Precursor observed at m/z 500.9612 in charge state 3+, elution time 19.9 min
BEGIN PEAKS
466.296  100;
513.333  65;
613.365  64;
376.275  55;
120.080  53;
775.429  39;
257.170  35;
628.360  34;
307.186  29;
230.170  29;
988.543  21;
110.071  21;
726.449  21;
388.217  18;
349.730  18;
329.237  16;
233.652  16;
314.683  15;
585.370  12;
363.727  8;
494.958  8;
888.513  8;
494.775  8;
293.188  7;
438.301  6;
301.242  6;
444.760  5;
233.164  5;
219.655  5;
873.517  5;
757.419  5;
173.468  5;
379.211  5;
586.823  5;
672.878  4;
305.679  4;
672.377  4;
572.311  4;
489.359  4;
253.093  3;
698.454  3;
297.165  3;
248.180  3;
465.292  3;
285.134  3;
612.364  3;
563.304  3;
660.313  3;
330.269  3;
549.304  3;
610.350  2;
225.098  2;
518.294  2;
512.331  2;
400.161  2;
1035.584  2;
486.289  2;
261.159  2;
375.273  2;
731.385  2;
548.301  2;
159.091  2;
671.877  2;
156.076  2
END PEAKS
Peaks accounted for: 376.275 [y1+ +K(tmt)]; 513.333 [y2+ +H]; 257.170 [y2++]; 628.360 [y3+ +N(deam)]; 314.683 [y3++]; 775.429 [y4+ +F]; 388.217 [y4++]; 888.513 [y5+ +I]; 444.760 [y5++]; 1035.584 [y6+ +F]; 518.294 [y6++]; 586.823 [y7++ +H]; 329.237 [b1+ +(tmt)-V]; 466.296 [b2+ +H]; 233.652 [b2++]; 613.365 [b3+ +F]; 307.186 [b3++]; 726.449 [b4+ +I]; 363.727 [b4++]; 873.517 [b5+ +F]; 988.543 [b6+ +N(deam)]; 494.775 [b6++]; 563.304 [b7++ +H]; 610.350 [y3-H2O+]; 757.419 [y4-H2O+]; 301.242 [a1+]; 438.301 [a2+]; 585.370 [a3+]; 698.454 [a4+]; 494.958 [precursor-H2O+++]; 225.098 [internal-N(deam)H-CO]; 233.164 [internal-FI-CO]; 253.093 [internal-N(deam)H]; 261.159 [internal-FI]; 285.134 [internal-HF]; 400.161 [internal-FN(deam)H]; 110.071 [immonium H]; 120.080 [immonium F]; 230.170 [intact tag]
Peptide candidates:
  (tmt)-VHFIFN(deam)HK(tmt) - 0.99
Formula: C67[13C]8H111N15[15N]2O15 | Explained intensity: 88% | Cleavages seen: 7 of 7 | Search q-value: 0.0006 | Protein match: Calnexin-like protein (CTHT_0053590, G0SBH4) | Position in protein: 193-200 | Organism: Chaetomium thermophilum | Observed mass: 1499.862 Da | Order not shown by the fragments: none

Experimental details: Taxon: Thermochaetoides thermophila. Conditions of this sample: strain: CGMCC 3.17990; material: mycelium; medium: CCM medium; time: 3 days growth; temperature: 30, 50 and 55 °C mixed in one TMT set; fraction: 2. The peptides come from proteins digested with trypsin. Instrument: Q Exactive Plus (fragmentation by HCD).